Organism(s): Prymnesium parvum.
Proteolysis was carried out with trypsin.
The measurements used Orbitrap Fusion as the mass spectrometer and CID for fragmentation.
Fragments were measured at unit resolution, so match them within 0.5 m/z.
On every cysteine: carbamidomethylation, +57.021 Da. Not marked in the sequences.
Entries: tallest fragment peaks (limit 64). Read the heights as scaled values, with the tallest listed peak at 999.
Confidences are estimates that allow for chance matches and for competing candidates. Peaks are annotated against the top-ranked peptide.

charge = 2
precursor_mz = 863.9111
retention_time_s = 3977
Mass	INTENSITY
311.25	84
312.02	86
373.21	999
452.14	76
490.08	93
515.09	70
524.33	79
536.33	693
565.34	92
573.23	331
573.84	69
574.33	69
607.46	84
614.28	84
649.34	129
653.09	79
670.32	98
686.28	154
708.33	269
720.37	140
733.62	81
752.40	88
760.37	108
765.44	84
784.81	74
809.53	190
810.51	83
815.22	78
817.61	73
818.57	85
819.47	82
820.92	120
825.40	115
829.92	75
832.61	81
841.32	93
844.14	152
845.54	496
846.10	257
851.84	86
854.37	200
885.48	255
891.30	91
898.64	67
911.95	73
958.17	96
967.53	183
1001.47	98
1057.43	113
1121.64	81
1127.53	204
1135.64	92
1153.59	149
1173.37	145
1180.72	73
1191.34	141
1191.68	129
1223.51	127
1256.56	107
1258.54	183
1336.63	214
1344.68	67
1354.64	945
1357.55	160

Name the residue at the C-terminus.
It is arginine (R).

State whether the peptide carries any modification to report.
None to report.

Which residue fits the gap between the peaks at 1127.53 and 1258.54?
The spacing comes out at 131.01. That corresponds to methionine (M), residue mass 131.04.

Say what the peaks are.
373.21,y3
536.33,y4
607.46,y5
708.33,y6
809.53,y7
967.53,y9
1127.53,y10
1258.54,y11
1357.55,y12
760.37,b8
1191.68,b13
1354.64,b14
1001.47,b11-H2O
1336.63,b14-H2O
810.51,y7 13C

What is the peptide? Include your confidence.
  GAAAVVMCTGTTAYPTR (99%)